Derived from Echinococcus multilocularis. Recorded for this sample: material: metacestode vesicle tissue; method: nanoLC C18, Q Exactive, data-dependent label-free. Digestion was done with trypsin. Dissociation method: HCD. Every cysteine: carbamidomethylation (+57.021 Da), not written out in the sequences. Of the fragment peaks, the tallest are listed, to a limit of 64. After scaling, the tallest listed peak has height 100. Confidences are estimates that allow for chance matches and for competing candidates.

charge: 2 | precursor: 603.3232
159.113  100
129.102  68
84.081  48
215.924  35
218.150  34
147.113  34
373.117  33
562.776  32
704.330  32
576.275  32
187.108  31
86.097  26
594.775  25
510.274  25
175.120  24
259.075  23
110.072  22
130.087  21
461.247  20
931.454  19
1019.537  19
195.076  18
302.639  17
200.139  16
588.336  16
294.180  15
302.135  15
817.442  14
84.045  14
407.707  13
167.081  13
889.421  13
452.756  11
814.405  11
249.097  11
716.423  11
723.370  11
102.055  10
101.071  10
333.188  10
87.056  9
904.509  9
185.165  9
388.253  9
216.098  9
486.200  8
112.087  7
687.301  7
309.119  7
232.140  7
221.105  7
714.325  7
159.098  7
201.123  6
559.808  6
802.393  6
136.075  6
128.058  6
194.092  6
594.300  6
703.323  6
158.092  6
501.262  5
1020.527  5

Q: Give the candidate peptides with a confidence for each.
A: SVDSTKAEAVAK (confidence 99%)

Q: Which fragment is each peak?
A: 159.113 a2, 129.102 y1-H2O, 84.081 Imm-K-NH3, 218.150 y2, 147.113 y1, 187.108 b2, 510.274 y10²⁺, 130.087 y1-NH3, 1019.537 y10, 200.139 y2-H2O, 588.336 y6, 302.135 b3, 84.045 Imm-E-H2O, 889.421 b9, 452.756 y9²⁺, 716.423 y7, 102.055 Imm-E, 904.509 y9, 388.253 y4, 201.123 y2-NH3, 559.808 y11²⁺, 501.262 y10-H2O²⁺

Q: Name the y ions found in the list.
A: y1, y2, y4, y6, y7, y9, y10 and y11.

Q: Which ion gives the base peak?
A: m/z 159.113: a2, the first 2 residues (SV), charge 1+, minus CO.

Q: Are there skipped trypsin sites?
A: 1 found, after K6.

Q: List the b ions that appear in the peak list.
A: b2, b3 and b9.